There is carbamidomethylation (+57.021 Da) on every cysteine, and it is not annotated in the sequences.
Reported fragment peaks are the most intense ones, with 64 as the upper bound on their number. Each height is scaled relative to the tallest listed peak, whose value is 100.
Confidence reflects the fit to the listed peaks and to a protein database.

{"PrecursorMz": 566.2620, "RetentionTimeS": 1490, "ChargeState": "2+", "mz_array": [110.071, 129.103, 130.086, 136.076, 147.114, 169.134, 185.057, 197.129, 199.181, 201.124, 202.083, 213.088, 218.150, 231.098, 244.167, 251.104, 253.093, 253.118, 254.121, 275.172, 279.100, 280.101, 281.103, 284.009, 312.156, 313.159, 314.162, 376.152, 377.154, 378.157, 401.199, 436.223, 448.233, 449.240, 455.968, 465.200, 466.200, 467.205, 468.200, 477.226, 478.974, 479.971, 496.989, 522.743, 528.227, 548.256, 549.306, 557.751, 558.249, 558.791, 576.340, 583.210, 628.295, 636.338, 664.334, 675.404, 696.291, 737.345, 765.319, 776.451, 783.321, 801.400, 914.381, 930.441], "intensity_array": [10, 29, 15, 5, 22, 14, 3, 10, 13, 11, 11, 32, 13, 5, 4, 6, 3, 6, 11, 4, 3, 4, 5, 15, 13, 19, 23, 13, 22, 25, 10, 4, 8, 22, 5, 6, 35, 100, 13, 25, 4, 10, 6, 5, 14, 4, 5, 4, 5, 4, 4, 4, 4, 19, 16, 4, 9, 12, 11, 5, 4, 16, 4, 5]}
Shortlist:
#1 SNEHDLSMAK - 99%
Intensity explained: 28%
From protein: DCC-interacting protein 13-beta (APPL2, Q8NEU8)
Order not fixed by the main ion series: none
Labelled peaks: immonium H (110.07); y(1)-18 (129.10); y(1)-17 (130.09); y(1) (147.11); b(2)-17 (185.06); y(2)-17 (201.12); b(2) (202.08); y(2) (218.15); y(7)^2 (401.20); y(4) (436.22); y(9)^2 (522.74); y(5) (549.31); prec-17^2 (557.75); prec-17^2 13C (558.25); b(5) (583.21); y(6) (664.33); b(6) (696.29); b(7)-18 (765.32); b(7) (783.32); y(7) (801.40); b(8) (914.38); y(8) (930.44)

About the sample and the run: Sample species: Homo sapiens. Frag. method: HCD.